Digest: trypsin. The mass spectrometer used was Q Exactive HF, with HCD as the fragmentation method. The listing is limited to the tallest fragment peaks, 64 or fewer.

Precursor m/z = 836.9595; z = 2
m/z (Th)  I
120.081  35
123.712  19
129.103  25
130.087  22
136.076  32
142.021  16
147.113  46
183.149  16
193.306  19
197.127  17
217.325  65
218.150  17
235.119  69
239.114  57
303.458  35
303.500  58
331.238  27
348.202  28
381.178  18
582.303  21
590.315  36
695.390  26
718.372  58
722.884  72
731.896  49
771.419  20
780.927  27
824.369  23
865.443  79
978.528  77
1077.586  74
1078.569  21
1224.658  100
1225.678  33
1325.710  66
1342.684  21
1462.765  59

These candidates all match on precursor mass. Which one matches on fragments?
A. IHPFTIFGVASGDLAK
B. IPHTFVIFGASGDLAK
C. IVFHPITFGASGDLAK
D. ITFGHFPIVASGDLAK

Best fit: B
Matched b and y ions stand at 8 for A, 15 for B, 7 for C and 5 for D.

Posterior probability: 99%
Ion assignments: 147.113: y_1+, 218.150: y_2+, 331.238: y_3+, 590.315: y_6+, 718.372: y_8+, 865.443: y_9+, 978.528: y_10+, 1077.586: y_11+, 1224.658: y_12+, 1325.710: y_13+, 1462.765: y_14+, 731.896: y_14++, 348.202: b_3+, 695.390: b_6+, 1342.684: b_13+, 129.103: y_1-H2O+, 130.087: y_1-NH3+, 722.884: y_14-H2O++, 771.419: y_15-H2O++, 183.149: a_2+, 235.119: internal PH, 239.114: internal HT, 582.303: internal PHTFV, 120.081: imm F